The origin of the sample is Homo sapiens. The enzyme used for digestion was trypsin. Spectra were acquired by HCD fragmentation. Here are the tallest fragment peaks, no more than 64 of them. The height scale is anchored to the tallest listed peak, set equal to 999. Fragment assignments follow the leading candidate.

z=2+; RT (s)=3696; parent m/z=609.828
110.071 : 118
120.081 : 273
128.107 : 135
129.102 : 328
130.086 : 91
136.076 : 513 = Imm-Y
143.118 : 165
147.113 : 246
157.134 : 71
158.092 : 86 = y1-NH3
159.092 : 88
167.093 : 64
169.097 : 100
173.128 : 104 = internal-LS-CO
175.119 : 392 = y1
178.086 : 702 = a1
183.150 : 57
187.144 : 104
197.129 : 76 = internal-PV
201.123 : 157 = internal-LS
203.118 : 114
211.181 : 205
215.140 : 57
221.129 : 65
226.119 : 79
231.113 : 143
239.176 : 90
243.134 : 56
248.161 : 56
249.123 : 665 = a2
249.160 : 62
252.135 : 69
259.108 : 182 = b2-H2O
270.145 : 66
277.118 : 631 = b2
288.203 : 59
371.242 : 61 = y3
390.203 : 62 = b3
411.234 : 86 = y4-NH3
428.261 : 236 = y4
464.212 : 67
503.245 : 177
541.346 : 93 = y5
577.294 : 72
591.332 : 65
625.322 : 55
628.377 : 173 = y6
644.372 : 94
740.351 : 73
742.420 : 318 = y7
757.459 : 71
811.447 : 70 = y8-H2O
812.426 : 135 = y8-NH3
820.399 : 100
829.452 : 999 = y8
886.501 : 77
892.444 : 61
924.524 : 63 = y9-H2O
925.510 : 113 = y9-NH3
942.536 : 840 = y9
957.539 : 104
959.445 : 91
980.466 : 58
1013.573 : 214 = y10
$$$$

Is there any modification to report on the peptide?
Yes, the following: acetylation on the N-terminus.

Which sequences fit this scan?
[Acetyl]-YALSNSIGPVR
Match probability: 99%
Other candidates: -

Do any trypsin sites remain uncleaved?
Zero.

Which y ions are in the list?
y1, y3, y4, y5, y6, y7, y8, y9 and y10.